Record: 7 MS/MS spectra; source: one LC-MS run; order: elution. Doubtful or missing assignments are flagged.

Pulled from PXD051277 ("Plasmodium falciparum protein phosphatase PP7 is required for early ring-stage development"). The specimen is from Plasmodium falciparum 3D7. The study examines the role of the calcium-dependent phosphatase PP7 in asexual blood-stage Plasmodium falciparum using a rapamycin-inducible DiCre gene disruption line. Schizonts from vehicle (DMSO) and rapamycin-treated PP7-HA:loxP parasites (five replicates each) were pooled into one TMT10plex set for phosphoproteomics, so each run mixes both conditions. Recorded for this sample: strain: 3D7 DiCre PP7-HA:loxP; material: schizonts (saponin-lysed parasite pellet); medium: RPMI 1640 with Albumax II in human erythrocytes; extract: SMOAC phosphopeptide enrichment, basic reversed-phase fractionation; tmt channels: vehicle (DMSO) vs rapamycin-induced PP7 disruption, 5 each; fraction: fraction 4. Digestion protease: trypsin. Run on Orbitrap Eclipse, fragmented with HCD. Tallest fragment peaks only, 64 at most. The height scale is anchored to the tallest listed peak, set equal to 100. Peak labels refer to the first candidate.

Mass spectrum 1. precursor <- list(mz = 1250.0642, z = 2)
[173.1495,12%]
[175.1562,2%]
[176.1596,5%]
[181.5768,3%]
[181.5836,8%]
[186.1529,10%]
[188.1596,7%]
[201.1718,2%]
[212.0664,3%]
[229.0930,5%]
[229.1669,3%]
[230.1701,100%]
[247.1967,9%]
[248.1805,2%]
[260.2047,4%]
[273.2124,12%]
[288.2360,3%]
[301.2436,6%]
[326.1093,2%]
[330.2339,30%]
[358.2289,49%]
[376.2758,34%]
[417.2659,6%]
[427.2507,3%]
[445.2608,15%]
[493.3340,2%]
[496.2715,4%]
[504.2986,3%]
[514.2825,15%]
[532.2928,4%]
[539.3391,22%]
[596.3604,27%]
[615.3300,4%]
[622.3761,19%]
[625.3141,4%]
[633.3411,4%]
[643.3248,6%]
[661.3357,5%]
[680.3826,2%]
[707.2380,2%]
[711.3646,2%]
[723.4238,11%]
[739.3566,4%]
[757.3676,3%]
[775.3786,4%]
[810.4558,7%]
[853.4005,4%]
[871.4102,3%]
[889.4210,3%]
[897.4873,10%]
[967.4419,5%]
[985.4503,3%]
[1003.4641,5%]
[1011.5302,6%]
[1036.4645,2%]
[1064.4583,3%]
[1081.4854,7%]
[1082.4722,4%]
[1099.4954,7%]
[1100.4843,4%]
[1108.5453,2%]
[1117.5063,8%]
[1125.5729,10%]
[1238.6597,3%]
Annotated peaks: 376.2758 -> y1 +K[+229.1629]; 539.3391 -> y2 +Y; 358.2289 -> b1 +[+229.1629]-Q; 445.2608 -> b2 +S; 532.2928 -> b3 +S; 661.3357 -> b4 +E; 775.3786 -> b5 +N; 889.4210 -> b6 +N; 1003.4641 -> b7 +N; 1117.5063 -> b8 +N; 622.3761 -> y3-CH4SO; 723.4238 -> y4-CH4SO; 427.2507 -> b2-H2O; 514.2825 -> b3-H2O; 643.3248 -> b4-H2O; 757.3676 -> b5-H2O; 871.4102 -> b6-H2O; 985.4503 -> b7-H2O; 1099.4954 -> b8-H2O; 1100.4843 -> b8-NH3; 330.2339 -> a1; 417.2659 -> a2; 504.2986 -> a3; 633.3411 -> a4; 229.0930 -> int. NN; 230.1701 -> intact tag
Possible peptides:
#1 [+229.1629]-QSSENNNNINNSS[+79.9663]TM[+15.9949]YK[+229.1629] (40%)
#2 [+229.1629]-QSSENNNNINNS[+79.9663]STM[+15.9949]YK[+229.1629] (30%)
#3 [+229.1629]-QSSENNNNINNSST[+79.9663]M[+15.9949]YK[+229.1629] (25%)
The doubt is over which residue is modified.

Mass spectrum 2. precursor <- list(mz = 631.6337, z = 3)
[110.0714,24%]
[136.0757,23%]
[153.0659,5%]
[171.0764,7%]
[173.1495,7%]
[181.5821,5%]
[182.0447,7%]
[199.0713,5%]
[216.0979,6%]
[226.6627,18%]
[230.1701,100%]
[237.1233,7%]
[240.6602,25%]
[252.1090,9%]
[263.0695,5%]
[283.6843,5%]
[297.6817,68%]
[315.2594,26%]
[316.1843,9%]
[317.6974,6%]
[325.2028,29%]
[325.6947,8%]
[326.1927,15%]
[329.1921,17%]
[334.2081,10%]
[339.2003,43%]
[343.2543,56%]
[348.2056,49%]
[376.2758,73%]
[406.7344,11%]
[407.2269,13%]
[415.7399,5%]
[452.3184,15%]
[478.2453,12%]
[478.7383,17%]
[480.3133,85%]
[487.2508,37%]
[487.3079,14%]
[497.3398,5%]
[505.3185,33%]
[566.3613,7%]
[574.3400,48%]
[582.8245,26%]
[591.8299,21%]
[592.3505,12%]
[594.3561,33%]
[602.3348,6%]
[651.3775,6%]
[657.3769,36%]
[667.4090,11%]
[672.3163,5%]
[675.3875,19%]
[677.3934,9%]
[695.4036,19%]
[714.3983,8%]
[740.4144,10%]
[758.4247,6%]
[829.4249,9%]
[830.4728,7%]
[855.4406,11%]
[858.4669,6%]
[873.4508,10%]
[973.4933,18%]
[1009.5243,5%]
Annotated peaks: 376.2758 -> y1 +K[+229.1629]; 505.3185 -> y2 +E; 672.3163 -> y3 +S[+79.9663]; 343.2543 -> b1 +[+229.1629]-I; 480.3133 -> b2 +H; 240.6602 -> b2^2; 594.3561 -> b3 +N; 297.6817 -> b3^2; 695.4036 -> b4 +T; 348.2056 -> b4^2; 858.4669 -> b5 +Y; 973.4933 -> b6 +D; 487.2508 -> b6^2; 487.3079 -> y2-H2O; 574.3400 -> y3-H3PO4; 675.3875 -> y4-H3PO4; 677.3934 -> b4-H2O; 339.2003 -> b4-H2O^2; 478.2453 -> b6-H2O^2; 478.7383 -> b6-NH3^2; 315.2594 -> a1; 452.3184 -> a2; 566.3613 -> a3; 667.4090 -> a4; 830.4728 -> a5; 216.0979 -> int. NT; 252.1090 -> int. HN; 263.0695 -> int. DM[+15.9949]; 110.0714 -> Imm-H; 136.0757 -> Imm-Y; 230.1701 -> intact tag
Possible peptides:
#1 [+229.1629]-IHNTYDM[+15.9949]TS[+79.9663]EK[+229.1629] (85%)
#2 [+229.1629]-IHNTYDM[+15.9949]T[+79.9663]SEK[+229.1629] (10%)
The doubt is over which residue is modified.

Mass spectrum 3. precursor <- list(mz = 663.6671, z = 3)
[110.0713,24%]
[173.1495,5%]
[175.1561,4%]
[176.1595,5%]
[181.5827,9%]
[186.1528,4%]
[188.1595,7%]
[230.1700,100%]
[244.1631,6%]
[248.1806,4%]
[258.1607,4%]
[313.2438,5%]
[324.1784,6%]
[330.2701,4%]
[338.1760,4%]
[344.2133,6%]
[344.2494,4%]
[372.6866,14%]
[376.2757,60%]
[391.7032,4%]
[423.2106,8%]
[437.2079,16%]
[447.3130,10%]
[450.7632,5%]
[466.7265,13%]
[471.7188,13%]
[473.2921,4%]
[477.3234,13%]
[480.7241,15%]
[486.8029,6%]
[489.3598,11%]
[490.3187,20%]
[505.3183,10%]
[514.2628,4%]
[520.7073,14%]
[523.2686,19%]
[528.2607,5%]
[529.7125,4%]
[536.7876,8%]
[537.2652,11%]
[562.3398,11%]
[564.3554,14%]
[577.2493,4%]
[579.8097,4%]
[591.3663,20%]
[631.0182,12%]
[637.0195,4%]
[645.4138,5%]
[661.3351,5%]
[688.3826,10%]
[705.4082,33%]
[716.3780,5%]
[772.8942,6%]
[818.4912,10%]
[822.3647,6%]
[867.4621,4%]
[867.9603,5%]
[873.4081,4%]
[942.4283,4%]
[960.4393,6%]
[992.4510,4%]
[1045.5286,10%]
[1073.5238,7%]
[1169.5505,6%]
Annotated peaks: 376.2757 -> y1 +K[+229.1629]; 490.3187 -> y2 +N; 591.3663 -> y3 +T; 705.4082 -> y4 +N; 818.4912 -> y5 +I; 258.1607 -> b2^2 +[+229.1629]-RE; 338.1760 -> b3^2 +C[+57.0215]; 529.7125 -> b6^2 +S[+79.9663]ES; 473.2921 -> y2-NH3; 688.3826 -> y4-NH3; 372.6866 -> b4-H3PO4^2; 873.4081 -> b5-H3PO4; 437.2079 -> b5-H3PO4^2; 960.4393 -> b6-H3PO4; 480.7241 -> b6-H3PO4^2; 520.7073 -> b6-H2O^2; 1073.5238 -> b7-H3PO4; 537.2652 -> b7-H3PO4^2; 577.2493 -> b7-H2O^2; 230.1700 -> intact tag
Possible peptides:
#1 [+229.1629]-REC[+57.0215]S[+79.9663]ESLINTNK[+229.1629] (99%)

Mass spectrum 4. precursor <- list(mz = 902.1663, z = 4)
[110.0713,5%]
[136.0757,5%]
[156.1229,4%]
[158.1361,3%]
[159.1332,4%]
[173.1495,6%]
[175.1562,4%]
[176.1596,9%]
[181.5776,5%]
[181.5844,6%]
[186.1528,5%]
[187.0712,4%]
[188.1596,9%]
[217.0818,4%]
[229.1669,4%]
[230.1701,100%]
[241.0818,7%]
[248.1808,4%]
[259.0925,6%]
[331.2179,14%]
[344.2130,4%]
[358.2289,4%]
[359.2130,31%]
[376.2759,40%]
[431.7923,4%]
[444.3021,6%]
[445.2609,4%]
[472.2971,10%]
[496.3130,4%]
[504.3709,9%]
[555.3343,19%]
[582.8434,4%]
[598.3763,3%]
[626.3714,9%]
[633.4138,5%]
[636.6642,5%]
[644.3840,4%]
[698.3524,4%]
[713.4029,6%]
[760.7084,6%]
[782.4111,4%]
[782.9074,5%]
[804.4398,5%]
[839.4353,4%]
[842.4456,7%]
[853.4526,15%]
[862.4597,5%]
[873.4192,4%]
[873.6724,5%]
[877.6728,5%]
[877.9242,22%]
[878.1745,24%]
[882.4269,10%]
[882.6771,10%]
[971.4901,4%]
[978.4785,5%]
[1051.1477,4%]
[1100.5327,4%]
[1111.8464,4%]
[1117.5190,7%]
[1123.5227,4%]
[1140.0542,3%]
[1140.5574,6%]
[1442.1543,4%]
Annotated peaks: 376.2759 -> y1 +K[+229.1629]; 431.7923 -> y3^2 +EK[+229.1629]; 496.3130 -> y4^2 +E; 782.9074 -> y9^2; 698.3524 -> y14^3; 1140.0542 -> y16^2 +GE; 359.2130 -> b1 +[+229.1629]-E; 472.2971 -> b2 +I; 644.3840 -> b4 +TA; 555.3343 -> b3-H2O; 626.3714 -> b4-H2O; 713.4029 -> b5-H3PO4; 842.4456 -> b6-H3PO4; 971.4901 -> b7-H3PO4; 1100.5327 -> b8-H3PO4; 331.2179 -> a1; 444.3021 -> a2; 877.6728 -> prec-H3PO4^4; 230.1701 -> intact tag; 877.9242 -> prec-H3PO4^4 isotope; 878.1745 -> prec-H3PO4^4 2nd isotope; 1140.5574 -> y16^2 isotope
Possible peptides:
#1 [+229.1629]-EITAS[+79.9663]EEEEGEGEGEREGEEEEEK[+229.1629]K[+229.1629] (80%)
#2 [+229.1629]-EIT[+79.9663]ASEEEEGEGEGEREGEEEEEK[+229.1629]K[+229.1629] (15%)
The doubt is over which residue is modified.

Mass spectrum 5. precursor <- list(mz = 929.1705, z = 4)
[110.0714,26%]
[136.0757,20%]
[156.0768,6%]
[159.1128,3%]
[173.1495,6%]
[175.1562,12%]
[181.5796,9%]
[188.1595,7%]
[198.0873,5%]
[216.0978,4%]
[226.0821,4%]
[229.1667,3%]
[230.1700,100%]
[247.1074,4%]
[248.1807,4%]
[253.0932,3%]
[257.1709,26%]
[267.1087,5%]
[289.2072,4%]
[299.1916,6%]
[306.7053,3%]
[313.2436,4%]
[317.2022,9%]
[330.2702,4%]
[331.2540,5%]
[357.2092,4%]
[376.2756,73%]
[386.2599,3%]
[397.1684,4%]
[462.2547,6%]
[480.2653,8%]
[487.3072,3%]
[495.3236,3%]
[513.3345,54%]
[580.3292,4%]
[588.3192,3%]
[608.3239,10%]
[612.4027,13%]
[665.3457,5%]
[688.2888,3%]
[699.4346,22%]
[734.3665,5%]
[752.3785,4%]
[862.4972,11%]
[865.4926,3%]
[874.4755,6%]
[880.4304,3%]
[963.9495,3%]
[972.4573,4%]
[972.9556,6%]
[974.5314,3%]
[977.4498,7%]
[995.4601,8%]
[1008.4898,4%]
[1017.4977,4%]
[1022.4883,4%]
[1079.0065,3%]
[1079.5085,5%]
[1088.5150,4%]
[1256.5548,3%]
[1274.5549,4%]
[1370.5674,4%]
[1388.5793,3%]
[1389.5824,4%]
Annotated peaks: 376.2756 -> y1 +K[+229.1629]; 513.3345 -> y2 +H; 257.1709 -> y2^2; 612.4027 -> y3 +V; 306.7053 -> y3^2; 699.4346 -> y4 +S; 862.4972 -> y5 +Y; 317.2022 -> b1 +[+229.1629]-S; 480.2653 -> b2 +Y; 608.3239 -> b3 +Q; 665.3457 -> b4 +G; 752.3785 -> b5 +S; 880.4304 -> b6 +Q; 995.4601 -> b7 +D; 1388.5793 -> b10 +YDD; 495.3236 -> y2-H2O; 462.2547 -> b2-H2O; 734.3665 -> b5-H2O; 977.4498 -> b7-H2O; 1370.5674 -> b10-H2O; 972.4573 -> b13-H3PO4^2; 1079.0065 -> b15-H3PO4^2; 289.2072 -> a1; 580.3292 -> a3; 198.0873 -> int. SQ-H2O; 216.0978 -> int. SQ; 487.3072 -> int. K[+229.1629]E; 588.3192 -> int. DDK[+229.1629]; 110.0714 -> Imm-H; 136.0757 -> Imm-Y; 230.1700 -> intact tag; 972.9556 -> b13-H3PO4^2 isotope; 1079.5085 -> b15-H3PO4^2 isotope; 1389.5824 -> b10 isotope
Possible peptides:
#1 [+229.1629]-SYQGSQDYDDK[+229.1629]ES[+79.9663]VNSSS[+79.9663]QQYSVHK[+229.1629] (35%)
#2 [+229.1629]-SYQGSQDYDDK[+229.1629]ES[+79.9663]VNS[+79.9663]SSQQYSVHK[+229.1629] (30%)
#3 [+229.1629]-SYQGSQDYDDK[+229.1629]ES[+79.9663]VNSS[+79.9663]SQQYSVHK[+229.1629] (25%)
The doubt is over which residue is modified.

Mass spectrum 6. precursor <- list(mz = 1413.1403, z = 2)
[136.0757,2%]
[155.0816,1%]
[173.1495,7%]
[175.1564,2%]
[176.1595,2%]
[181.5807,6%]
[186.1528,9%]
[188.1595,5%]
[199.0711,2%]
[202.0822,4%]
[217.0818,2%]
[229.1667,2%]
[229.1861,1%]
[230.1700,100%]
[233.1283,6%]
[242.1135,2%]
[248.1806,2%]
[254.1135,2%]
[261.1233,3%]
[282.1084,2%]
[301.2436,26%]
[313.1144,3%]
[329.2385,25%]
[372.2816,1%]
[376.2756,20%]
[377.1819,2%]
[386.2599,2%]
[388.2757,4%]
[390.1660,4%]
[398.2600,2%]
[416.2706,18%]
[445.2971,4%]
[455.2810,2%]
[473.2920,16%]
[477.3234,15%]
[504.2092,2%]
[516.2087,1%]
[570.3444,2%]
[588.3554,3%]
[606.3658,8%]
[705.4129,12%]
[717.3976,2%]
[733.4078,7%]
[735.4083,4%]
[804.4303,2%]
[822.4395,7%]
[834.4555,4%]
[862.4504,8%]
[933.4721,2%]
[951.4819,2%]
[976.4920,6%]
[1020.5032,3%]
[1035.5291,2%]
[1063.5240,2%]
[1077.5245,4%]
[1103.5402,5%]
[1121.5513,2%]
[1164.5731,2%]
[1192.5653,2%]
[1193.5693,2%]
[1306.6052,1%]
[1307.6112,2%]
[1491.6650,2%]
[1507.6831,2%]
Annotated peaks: 376.2756 -> y1 +K[+229.1629]; 477.3234 -> y2 +T; 606.3658 -> y3 +E; 735.4083 -> y4 +E; 822.4395 -> y5 +S; 951.4819 -> y6 +E; 329.2385 -> b1 +[+229.1629]-V; 416.2706 -> b2 +S; 473.2920 -> b3 +G; 570.3444 -> b4 +P; 733.4078 -> b5 +Y; 862.4504 -> b6 +E; 976.4920 -> b7 +N; 1063.5240 -> b8 +S; 1192.5653 -> b9 +E; 1306.6052 -> b10 +N; 1507.6831 -> b12 +SN; 588.3554 -> y3-H2O; 717.3976 -> y4-H2O; 804.4303 -> y5-H2O; 933.4721 -> y6-H2O; 1020.5032 -> y7-H3PO4; 1121.5513 -> y8-H3PO4; 398.2600 -> b2-H2O; 455.2810 -> b3-H2O; 301.2436 -> a1; 388.2757 -> a2; 445.2971 -> a3; 705.4129 -> a5; 834.4555 -> a6; 1035.5291 -> a8; 1164.5731 -> a9; 155.0816 -> int. GP; 199.0711 -> int. SE-H2O; 202.0822 -> int. NS; 217.0818 -> int. SE; 233.1283 -> int. PY-CO; 242.1135 -> int. SGP; 261.1233 -> int. PY; 390.1660 -> int. PYE; 504.2092 -> int. PYEN; 136.0757 -> Imm-Y; 230.1700 -> intact tag; 1193.5693 -> b9 isotope; 1307.6112 -> b10 isotope
Possible peptides:
#1 [+229.1629]-VSGPYENSENSNVTS[+79.9663]ESEETK[+229.1629] (80%)
#2 [+229.1629]-VSGPYENSENSNVT[+79.9663]SESEETK[+229.1629] (15%)
The doubt is over which residue is modified.

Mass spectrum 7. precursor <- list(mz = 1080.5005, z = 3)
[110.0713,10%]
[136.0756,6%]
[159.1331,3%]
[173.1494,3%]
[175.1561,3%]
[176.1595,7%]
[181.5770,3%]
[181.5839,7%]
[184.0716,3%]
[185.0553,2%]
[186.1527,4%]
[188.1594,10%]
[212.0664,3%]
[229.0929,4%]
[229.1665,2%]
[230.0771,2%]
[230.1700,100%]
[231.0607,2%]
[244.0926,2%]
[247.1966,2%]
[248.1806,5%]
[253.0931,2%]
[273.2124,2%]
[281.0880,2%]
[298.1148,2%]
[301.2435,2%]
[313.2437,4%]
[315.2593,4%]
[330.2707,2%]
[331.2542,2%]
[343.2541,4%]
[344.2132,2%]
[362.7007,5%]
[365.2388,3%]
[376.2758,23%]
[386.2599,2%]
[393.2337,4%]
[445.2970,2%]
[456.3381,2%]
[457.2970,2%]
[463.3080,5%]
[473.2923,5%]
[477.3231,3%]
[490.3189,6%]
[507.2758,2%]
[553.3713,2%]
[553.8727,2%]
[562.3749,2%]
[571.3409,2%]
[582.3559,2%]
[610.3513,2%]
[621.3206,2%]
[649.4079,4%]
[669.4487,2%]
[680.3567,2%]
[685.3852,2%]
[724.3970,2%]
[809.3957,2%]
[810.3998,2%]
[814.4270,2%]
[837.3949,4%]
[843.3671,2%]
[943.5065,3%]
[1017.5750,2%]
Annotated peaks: 376.2758 -> y1 +K[+229.1629]; 463.3080 -> y2 +S; 562.3749 -> y3 +V; 649.4079 -> y4 +S; 553.3713 -> y6^2 +K[+229.1629]V; 393.2337 -> b1 +[+229.1629]-Y; 507.2758 -> b2 +N; 621.3206 -> b3 +N; 837.3949 -> b5 +SE; 445.2970 -> y2-H2O; 365.2388 -> a1; 809.3957 -> a5; 136.0756 -> Imm-Y; 230.1700 -> intact tag; 553.8727 -> y6^2 isotope
Possible peptides:
#1 [+229.1629]-YNNSEY[+79.9663]SYNSDEEDDK[+229.1629]VSVSK[+229.1629] (30%)
#2 [+229.1629]-YNNSEYSYNS[+79.9663]DEEDDK[+229.1629]VSVSK[+229.1629] (25%)
#3 [+229.1629]-YNNSEYS[+79.9663]YNSDEEDDK[+229.1629]VSVSK[+229.1629] (20%)
#4 [+229.1629]-YNNSEYSY[+79.9663]NSDEEDDK[+229.1629]VSVSK[+229.1629] (15%)
The doubt is over which residue is modified.